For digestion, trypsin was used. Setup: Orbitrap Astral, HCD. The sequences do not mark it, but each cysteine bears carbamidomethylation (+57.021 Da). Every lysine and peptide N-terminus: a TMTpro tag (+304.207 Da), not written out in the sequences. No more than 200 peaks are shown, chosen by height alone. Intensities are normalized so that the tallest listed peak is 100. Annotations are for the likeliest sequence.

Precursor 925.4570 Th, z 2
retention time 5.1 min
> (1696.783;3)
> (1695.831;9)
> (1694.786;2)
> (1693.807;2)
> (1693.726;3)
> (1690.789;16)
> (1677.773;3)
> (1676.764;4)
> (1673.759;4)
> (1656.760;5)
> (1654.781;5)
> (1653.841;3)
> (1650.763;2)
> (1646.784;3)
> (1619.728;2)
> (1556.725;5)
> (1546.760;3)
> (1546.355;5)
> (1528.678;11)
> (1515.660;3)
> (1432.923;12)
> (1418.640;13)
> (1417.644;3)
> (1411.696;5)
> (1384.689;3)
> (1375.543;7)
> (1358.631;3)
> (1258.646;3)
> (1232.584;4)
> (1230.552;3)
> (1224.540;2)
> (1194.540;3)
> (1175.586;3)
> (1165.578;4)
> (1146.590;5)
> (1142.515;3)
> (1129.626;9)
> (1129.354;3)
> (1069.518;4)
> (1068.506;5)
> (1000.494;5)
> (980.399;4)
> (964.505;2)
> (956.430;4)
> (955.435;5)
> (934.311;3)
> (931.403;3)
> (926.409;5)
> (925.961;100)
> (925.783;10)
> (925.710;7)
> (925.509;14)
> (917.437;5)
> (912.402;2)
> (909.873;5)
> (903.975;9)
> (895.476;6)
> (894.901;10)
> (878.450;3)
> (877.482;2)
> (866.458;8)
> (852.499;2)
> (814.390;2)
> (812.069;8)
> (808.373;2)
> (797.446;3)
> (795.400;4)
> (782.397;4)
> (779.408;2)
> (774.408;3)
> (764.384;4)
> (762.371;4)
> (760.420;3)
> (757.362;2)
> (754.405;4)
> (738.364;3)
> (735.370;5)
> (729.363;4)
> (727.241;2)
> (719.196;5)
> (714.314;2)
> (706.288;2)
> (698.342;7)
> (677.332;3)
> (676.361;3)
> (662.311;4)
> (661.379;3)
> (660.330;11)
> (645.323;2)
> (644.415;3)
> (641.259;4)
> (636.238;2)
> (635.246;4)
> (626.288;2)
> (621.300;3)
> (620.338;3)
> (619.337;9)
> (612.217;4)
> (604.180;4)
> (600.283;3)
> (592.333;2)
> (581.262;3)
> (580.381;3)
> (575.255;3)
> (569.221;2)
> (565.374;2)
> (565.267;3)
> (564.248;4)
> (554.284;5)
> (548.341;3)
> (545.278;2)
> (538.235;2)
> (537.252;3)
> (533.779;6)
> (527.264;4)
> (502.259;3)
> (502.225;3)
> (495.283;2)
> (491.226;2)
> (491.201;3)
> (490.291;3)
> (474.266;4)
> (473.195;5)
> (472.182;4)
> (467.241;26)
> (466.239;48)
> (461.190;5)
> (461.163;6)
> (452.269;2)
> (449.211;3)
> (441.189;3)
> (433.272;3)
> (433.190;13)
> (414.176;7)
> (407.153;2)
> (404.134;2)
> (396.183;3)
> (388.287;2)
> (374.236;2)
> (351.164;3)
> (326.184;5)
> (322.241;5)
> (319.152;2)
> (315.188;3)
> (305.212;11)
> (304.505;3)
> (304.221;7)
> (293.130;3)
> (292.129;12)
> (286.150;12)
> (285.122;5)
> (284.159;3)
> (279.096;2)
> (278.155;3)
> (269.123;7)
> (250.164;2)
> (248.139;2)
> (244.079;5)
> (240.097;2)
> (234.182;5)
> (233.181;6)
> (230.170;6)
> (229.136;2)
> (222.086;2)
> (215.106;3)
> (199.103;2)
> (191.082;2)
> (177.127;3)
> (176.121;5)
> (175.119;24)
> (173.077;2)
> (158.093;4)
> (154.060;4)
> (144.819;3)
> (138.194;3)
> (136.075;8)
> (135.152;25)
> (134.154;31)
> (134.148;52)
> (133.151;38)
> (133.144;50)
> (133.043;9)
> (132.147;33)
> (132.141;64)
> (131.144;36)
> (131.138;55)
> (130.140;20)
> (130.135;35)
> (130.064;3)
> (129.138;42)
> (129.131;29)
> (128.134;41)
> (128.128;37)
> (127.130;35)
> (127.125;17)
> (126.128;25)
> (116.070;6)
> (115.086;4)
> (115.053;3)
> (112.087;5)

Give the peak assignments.
175.119 y1 +R, 466.239 y3 +YQ, 581.262 y4 +D, 795.400 y6 +TL, 955.435 y7 +C, 1068.506 y8 +I, 1417.644 y11 +GEY, 433.272 b1 +Q, 490.291 b2 +G, 619.337 b3 +E, 782.397 b4 +Y, 895.476 b5 +I, 1384.689 b9, 158.093 y1-NH3, 286.150 y2-NH3, 449.211 y3-NH3, 564.248 y4-NH3, 677.332 y5-NH3, 764.384 b4-H2O, 877.482 b5-H2O, 878.450 b5-NH3, 754.405 a4, 407.153 int. DYQ, 538.235 int. YICT, 112.087 immonium R-NH3, 133.043 immonium C(cam), 136.075 immonium Y, 305.212 tag ion, 126.128 reporter, 127.125 reporter, 127.130 reporter, 128.128 reporter, 128.134 reporter, 129.131 reporter, 129.138 reporter, 130.135 reporter, 130.140 reporter, 131.138 reporter, 131.144 reporter, 132.141 reporter, 132.147 reporter, 133.144 reporter, 133.151 reporter, 134.148 reporter, 134.154 reporter, 135.152 reporter, 176.121 y1 isotope, 467.241 y3 isotope, 620.338 b3 isotope, 956.430 y7 isotope, 1069.518 y8 isotope

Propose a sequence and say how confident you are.
QGEYICTLDYQR
Confidence: firm, 99%
Other candidates: none in contention

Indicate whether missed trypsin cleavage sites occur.
None present.

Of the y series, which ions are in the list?
y1, y3, y4, y6, y7, y8 and y11.

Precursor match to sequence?
Theory gives m/z 925.4573; the error is then -0.3 ppm.

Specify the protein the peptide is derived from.
Actin-binding LIM protein 2 (ABLIM2, Q6H8Q1), residues 66 to 77.